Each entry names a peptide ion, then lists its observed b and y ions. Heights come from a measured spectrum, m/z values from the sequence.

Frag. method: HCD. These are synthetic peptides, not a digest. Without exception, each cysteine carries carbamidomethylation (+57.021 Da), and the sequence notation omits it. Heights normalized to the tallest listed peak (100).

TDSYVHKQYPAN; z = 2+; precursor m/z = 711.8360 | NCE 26
204.098 13 y2
217.082 15 b2
301.151 100 y3
467.177 52 b4
603.799 43 y10^2
645.809 76 b11^2
720.367 35 y6
857.426 42 y7
956.495 22 y8
1122.521 95 b9

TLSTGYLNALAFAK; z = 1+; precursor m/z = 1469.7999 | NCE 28
218.150 10 y2
365.218 19 y3
436.255 50 y4
549.340 66 y5
620.377 73 y6
623.304 18 b6
734.420 92 y7
736.388 23 b7
847.504 48 y8
850.430 23 b8
921.468 100 b9
1010.567 19 y9
1034.552 44 b10
1067.588 36 y10
1105.589 47 b11
1168.636 22 y11
1252.657 29 b12
1255.668 44 y12
1323.694 22 b13

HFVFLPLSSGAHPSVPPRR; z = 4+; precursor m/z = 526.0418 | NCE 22
175.119 1 y1
285.135 1 b2
371.208 3 b6^2
384.203 1 b3
387.548 1 y11^3
404.743 1 y7^2
416.558 1 y12^3
427.750 1 b7^2
471.266 1 b8^2
473.272 1 y8^2
486.604 6 y14^3
508.791 1 y9^2
524.299 1 y15^3
526.281 100 b15^3
531.271 2 b4
537.302 3 y10^2
573.321 1 y16^3
580.818 5 y11^2
606.344 1 y17^3
624.334 11 y12^2
644.355 7 b5
680.876 2 y13^2
729.402 4 y14^2
854.492 1 b7

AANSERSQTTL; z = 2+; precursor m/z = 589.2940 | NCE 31
132.102 82 y1
143.081 61 b2
233.150 81 y2
257.124 22 b3
705.389 28 y6
834.432 37 y7
844.391 100 b8
921.464 67 y8
945.438 85 b9
1035.506 89 y9

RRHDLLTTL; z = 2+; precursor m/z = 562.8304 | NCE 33
132.102 9 y1
233.150 35 y2
283.151 100 b4^2
313.210 11 b2
339.693 21 b5^2
396.235 34 b6^2
446.759 19 b7^2
497.283 18 b8^2
565.295 20 b4